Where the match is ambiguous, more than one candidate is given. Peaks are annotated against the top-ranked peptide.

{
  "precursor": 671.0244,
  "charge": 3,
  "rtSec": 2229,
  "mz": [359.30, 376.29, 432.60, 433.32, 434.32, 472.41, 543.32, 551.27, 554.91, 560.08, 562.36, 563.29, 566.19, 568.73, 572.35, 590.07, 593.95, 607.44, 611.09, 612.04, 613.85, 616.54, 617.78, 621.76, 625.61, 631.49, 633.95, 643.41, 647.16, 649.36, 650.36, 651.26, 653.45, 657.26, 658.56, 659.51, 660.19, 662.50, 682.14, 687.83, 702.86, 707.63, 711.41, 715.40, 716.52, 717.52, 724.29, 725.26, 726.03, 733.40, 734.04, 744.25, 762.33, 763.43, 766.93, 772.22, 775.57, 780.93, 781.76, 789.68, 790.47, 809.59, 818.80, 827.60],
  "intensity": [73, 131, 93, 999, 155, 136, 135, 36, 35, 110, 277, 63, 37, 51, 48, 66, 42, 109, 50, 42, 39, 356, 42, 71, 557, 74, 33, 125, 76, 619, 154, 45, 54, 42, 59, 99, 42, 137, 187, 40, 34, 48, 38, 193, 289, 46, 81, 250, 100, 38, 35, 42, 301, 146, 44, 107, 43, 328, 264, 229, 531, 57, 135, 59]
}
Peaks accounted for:
376.29 → y1
433.32 → y2
434.32 → y2 isotope
562.36 → y3
563.29 → y3 isotope
568.73 → b7(2+)
616.54 → b8-H2O(2+)
625.61 → b8(2+)
649.36 → y4
650.36 → y4 isotope
682.14 → b9(2+)
716.52 → b10-H2O(2+)
725.26 → b10(2+)
762.33 → y5
763.43 → y5 isotope
780.93 → b11-H2O(2+)
Proposed peptides:
#1 TK[+229.1629]C[+57.0215]DEWSIISEGK[+229.1629] [99%]
Mods: a TMT 6/10/11-plex tag on K2, carbamidomethylation on C3 and a TMT 6/10/11-plex tag on K13
Monoisotopic mass: 2010.0498 Da
Error: +0.8 ppm
Bonds covered: 6 of 12
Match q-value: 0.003
Order not fixed by the main ion series: T1-S7

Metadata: Organisms in this study: Homo sapiens and Mus musculus. The sample: material: sorted blood reticulocytes; method: TMT multiplexed, SPS-MS3 with FAIMS; fraction: BPRP fraction 01. The protease here was trypsin. Tandem mass spectra were obtained by CID. Fragment tolerance: 0.5 m/z.